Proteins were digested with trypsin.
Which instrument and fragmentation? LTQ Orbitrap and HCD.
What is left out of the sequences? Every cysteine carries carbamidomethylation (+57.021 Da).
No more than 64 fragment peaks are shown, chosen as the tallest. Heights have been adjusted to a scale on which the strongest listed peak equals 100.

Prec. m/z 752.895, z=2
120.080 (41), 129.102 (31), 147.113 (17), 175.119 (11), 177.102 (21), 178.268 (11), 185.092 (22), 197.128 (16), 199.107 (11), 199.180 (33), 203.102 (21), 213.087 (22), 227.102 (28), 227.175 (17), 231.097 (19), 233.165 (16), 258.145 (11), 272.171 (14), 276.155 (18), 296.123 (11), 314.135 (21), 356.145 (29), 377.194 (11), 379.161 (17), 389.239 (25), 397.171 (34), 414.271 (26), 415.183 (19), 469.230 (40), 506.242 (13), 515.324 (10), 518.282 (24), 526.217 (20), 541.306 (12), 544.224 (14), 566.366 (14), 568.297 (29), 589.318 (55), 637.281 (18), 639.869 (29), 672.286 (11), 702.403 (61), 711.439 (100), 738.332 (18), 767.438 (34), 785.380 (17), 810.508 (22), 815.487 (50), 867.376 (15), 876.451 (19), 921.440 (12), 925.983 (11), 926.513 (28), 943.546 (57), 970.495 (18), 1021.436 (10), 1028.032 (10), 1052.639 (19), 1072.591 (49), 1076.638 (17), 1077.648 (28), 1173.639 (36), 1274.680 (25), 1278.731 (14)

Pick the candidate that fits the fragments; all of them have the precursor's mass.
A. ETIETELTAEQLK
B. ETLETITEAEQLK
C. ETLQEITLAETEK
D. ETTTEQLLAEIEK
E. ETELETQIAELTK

D
The b and y ion matches total 3 for A, 3 for B, 5 for C, 12 for D and 3 for E.

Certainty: confident, 99%
Assignments: 147.11 y1, 276.16 y2, 389.24 y3, 518.28 y4, 589.32 y5, 702.40 y6, 815.49 y7, 943.55 y8, 1072.59 y9, 1173.64 y10, 1274.68 y11, 231.10 b2, 129.10 y1-H2O, 258.15 y2-H2O, 926.51 y8-NH3, 213.09 b2-H2O, 314.14 b3-H2O, 415.18 b4-H2O, 544.22 b5-H2O, 672.29 b6-H2O, 203.10 a2